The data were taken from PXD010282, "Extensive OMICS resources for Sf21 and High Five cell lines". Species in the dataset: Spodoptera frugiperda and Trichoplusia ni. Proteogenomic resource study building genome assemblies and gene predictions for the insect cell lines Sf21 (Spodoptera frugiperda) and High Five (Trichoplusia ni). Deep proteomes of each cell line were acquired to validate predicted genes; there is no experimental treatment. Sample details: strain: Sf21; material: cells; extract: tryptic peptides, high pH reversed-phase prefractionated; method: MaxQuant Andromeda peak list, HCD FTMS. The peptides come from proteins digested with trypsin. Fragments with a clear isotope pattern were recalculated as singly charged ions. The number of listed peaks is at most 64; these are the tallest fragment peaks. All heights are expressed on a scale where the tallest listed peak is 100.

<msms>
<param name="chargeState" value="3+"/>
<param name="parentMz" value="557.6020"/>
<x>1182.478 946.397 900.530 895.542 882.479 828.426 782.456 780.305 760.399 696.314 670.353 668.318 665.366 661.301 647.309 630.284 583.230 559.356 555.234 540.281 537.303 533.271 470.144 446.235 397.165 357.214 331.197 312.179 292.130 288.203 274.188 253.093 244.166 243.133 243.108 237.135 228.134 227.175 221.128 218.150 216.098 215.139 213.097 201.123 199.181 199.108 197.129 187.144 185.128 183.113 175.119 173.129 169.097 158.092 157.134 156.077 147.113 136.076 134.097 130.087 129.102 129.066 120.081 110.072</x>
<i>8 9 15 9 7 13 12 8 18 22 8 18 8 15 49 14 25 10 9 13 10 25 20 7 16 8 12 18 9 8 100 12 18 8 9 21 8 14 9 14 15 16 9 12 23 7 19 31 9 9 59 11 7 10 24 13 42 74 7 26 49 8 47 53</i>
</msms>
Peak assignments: y1 175.119, y2 274.188, y4 446.235, y5 533.271, y6 647.309, y7 760.399, b4 470.144, b5 583.230, b6 696.314, y1-NH3 158.092, y6-NH3 630.284, a5 555.234, a6 668.318, imm(H) 110.072
Rank 1: GC[Carbamidomethyl]HDLLSQLNSGDVR, 0.99
Chemical formula: C67H111N23O25S; Monoisotopic mass: 1669.7842 Da; Precursor error: -0.0 ppm; Bonds covered: 9 of 14; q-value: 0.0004; Precursor neutral mass: 1669.784 Da; Residues whose order the peaks leave open: G1-D4, S7-Q8, G12-D13